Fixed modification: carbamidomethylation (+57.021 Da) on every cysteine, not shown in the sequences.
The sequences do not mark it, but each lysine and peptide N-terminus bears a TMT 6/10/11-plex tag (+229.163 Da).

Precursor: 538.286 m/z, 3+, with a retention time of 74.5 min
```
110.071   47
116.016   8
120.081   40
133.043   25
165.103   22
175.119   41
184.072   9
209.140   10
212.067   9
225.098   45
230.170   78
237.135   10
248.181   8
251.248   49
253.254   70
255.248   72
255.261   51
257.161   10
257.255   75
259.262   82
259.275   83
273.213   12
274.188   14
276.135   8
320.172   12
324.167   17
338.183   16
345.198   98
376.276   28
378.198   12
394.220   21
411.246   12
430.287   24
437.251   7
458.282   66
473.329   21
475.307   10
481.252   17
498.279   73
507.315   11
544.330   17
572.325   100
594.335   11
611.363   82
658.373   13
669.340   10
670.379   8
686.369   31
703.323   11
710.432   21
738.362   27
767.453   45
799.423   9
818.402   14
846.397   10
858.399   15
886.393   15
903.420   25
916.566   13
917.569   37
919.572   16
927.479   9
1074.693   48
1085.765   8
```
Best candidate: DLNNCGVISHVR (confident)
Modified residues: only the fixed ones
Molecular formula: C64[13C]4H114N21[15N]O21S
Theoretical neutral mass: 1611.8354 Da
Explained intensity: 55%
Bonds covered: 11 of 11
Protein: Allantoate amidinohydrolase (MGAL_10B013407, A0A8B6HRT0)
Residues: 312-323
Precursor neutral mass: 1611.836 Da
Order not shown by the fragments: none
Fragment matches: 110.071 immonium H, 133.043 immonium C(cam), 175.119 y1, 209.140 internal HV-CO, 225.098 internal SH, 230.170 tag ion, 237.135 internal HV, 257.161 y2-NH3, 274.188 y2, 320.172 internal ISH-H2O, 324.167 internal SHV, 338.183 internal ISH, 345.198 b1, 394.220 y3-NH3, 411.246 y3, 430.287 a2, 437.251 internal VISH, 458.282 b2, 481.252 y4-NH3, 498.279 y4, 544.330 a3, 572.325 b3, 594.335 y5-NH3, 611.363 y5, 658.373 a4, 669.340 b4-NH3, 686.369 b4, 710.432 y6, 767.453 y7, 818.402 a5, 846.397 b5, 886.393 b6-NH3, 903.420 b6, 927.479 y8

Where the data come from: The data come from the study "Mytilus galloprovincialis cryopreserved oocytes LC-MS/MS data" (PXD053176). The sample originates from Mytilus galloprovincialis. Recorded for this sample: material: oocytes; multiplexed conditions: seawater control, DMSO 1.5 M, ethylene glycol 1.5 M, each cryoprotectant with flash freezing or monitored slow freezing; fraction: 4. Proteins were digested with trypsin. Which instrument? LTQ Orbitrap Elite.